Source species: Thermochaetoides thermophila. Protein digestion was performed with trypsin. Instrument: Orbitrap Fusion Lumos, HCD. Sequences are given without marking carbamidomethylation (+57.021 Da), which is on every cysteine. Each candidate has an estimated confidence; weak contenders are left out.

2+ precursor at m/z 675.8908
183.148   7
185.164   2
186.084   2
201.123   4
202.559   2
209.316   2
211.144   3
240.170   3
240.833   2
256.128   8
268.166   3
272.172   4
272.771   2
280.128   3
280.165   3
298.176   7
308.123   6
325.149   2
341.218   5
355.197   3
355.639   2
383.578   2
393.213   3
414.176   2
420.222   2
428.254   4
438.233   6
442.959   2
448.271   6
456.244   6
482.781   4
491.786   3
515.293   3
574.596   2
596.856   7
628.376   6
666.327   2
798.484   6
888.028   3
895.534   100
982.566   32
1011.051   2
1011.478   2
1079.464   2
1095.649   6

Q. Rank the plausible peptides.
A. TGPLSPGLLSGVPR
Estimated confidence: secure
Other possibilities: -

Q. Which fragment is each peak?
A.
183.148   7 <internal PL-CO>
185.164   2 <none>
186.084   2 <none>
201.123   4 <internal LS>
202.559   2 <none>
209.316   2 <none>
211.144   3 <internal PL>
240.170   3 <none>
240.833   2 <none>
256.128   8 <b(3)>
268.166   3 <internal GPL>
272.172   4 <y(2)>
272.771   2 <none>
280.128   3 <none>
280.165   3 <internal PLS-H2O>
298.176   7 <internal PLS>
308.123   6 <none>
325.149   2 <none>
341.218   5 <none>
355.197   3 <internal GPLS>
355.639   2 <none>
383.578   2 <none>
393.213   3 <none>
414.176   2 <none>
420.222   2 <none>
428.254   4 <none>
438.233   6 <b(5)-H2O>
442.959   2 <none>
448.271   6 <y(9)++>
456.244   6 <b(5)>
482.781   4 <y(10)-H2O++>
491.786   3 <y(10)++>
515.293   3 <y(5)>
574.596   2 <none>
596.856   7 <y(12)++>
628.376   6 <y(6)>
666.327   2 <none>
798.484   6 <y(8)>
888.028   3 <none>
895.534   100 <y(9)>
982.566   32 <y(10)>
1011.051   2 <none>
1011.478   2 <none>
1079.464   2 <none>
1095.649   6 <y(11)>

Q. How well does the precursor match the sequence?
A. The theoretical m/z is 675.8906, which gives an error of +0.3 ppm.

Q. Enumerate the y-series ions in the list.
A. y2, y5, y6, y8, y9, y10, y11 and y12.

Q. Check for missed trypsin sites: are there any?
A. The peptide contains none.